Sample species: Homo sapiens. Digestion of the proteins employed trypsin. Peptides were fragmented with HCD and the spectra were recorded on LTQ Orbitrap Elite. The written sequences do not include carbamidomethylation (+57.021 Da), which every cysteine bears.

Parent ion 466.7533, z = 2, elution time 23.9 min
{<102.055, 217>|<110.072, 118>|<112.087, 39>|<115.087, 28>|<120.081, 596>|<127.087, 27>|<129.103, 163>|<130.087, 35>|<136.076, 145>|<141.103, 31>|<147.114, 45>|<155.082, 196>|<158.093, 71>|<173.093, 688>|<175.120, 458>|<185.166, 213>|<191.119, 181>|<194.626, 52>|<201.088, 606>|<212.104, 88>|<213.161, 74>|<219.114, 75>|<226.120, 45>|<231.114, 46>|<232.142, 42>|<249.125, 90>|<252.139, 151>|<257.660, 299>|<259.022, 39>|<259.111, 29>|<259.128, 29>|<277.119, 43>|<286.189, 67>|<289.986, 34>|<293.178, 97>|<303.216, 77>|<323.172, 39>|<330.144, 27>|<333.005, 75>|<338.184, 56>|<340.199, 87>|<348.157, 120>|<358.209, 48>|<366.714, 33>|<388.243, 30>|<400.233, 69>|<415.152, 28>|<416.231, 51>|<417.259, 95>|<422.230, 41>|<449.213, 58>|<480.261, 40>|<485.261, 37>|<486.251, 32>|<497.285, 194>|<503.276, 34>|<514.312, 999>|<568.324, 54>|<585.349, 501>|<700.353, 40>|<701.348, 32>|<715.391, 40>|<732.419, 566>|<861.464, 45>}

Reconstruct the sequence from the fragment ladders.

Taking the precursor at m/z 466.7533 with its charge of 2+, we get a neutral mass of 931.492 Da.

y series | from C-terminus | start H2O + H+ (19.018):
y1 175.120: +156.102 = R
y2 303.216: +128.096 = K
y3 417.259: +114.043 = N
y4 514.312: +97.053 = P
y5 585.349: +71.037 = A
y6 732.419: +147.070 = F
y7 861.464: +129.045 = E
MH+ - last y ion: 71.04 = A

b series, N-terminal end first, starting from the mass of a proton (1.007):
b2 201.088: +200.081 = possibly A + E (order not shown)
b3 348.157: +147.069 = F

It matches AEFAPNKR, which is 931.488 Da by calculation.

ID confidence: very high, 99%
Fragment annotation: 102.055: immonium E | 112.087: immonium R-NH3 | 120.081: immonium F | 158.093: y1-NH3+ | 173.093: a2+ | 175.120: y1+ | 191.119: int. FA-CO | 201.088: b2+ | 212.104: int. PN | 219.114: int. FA | 249.125: int. EF-CO | 257.660: y4++ | 259.111: int. EF-H2O | 277.119: int. EF | 286.189: y2-NH3+ | 293.178: y5++ | 303.216: y2+ | 330.144: b3-H2O+ | 340.199: int. PNK | 348.157: b3+ | 366.714: y6++ | 400.233: y3-NH3+ | 417.259: y3+ | 422.230: y7-H2O++ | 497.285: y4-NH3+ | 514.312: y4+ | 568.324: y5-NH3+ | 585.349: y5+ | 715.391: y6-NH3+ | 732.419: y6+ | 861.464: y7+